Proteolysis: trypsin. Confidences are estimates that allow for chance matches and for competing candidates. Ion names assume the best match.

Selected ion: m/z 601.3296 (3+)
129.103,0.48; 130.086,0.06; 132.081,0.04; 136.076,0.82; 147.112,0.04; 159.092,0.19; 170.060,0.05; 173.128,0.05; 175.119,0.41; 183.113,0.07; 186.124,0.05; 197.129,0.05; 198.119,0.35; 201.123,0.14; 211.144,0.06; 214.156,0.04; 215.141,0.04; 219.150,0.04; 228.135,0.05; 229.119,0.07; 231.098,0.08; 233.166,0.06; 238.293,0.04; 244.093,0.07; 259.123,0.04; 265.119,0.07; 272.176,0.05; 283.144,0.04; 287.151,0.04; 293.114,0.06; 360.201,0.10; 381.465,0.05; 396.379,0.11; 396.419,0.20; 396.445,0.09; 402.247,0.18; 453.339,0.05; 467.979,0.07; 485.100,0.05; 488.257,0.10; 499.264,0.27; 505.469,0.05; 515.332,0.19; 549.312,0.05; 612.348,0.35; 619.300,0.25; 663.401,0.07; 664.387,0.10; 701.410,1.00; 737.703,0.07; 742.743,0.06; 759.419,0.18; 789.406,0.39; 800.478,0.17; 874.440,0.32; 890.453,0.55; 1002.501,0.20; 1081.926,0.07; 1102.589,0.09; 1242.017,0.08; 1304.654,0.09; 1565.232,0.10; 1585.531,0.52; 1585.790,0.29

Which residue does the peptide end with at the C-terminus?
R = arginine.

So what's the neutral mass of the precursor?
By the relation M = (m/z − 1.00728) × 3, M is 1800.967 Da.

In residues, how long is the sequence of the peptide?
14 amino acid residues.

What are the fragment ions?
y1 +R: 175.12
y3 +NL: 402.25
y4 +I: 515.33
y5 +W: 701.41
y6 +V: 800.48
b4: 499.26
b5 +L: 612.35
b6 +F: 759.42
b7 +D: 874.44
b8 +Q: 1002.50
W immonium: 159.09

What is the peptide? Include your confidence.
VRQDLFDQVWINLR
Posterior probability: 0.99

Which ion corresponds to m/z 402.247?
Peak m/z 402.247 -> y3: the last 3 residues (NLR), charge 1+.

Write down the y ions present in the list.
y1, y3, y4, y5 and y6.